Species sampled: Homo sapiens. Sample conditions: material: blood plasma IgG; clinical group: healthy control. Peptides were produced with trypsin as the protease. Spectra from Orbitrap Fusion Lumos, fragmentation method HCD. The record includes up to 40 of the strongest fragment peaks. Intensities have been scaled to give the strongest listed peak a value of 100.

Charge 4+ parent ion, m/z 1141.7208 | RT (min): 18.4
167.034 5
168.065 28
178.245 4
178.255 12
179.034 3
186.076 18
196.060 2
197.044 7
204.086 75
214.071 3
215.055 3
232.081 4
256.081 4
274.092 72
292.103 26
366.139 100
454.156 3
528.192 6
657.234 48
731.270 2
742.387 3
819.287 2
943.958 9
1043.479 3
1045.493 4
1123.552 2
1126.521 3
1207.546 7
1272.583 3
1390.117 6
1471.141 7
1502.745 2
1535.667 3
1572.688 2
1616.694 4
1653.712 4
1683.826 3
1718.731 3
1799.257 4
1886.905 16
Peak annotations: [(742.387, "y5"), (1043.479, "y8"), (1272.583, "y10"), (168.065, "oxonium HexNAc-2H2O"), (186.076, "oxonium HexNAc-H2O"), (204.086, "oxonium HexNAc"), (366.139, "oxonium HexHexNAc"), (528.192, "oxonium Hex2HexNAc"), (943.958, "Y1++"), (1045.493, "Y2++"), (1126.521, "Y3++"), (1207.546, "Y4++"), (1683.826, "Y0"), (1886.905, "Y1")]
Possible peptides:
1. LANLTQGEDQYYLR with an N-glycan of about 2880 Da, composition not settled (prob. 90%)
Precursor neutral mass: 4562.854 Da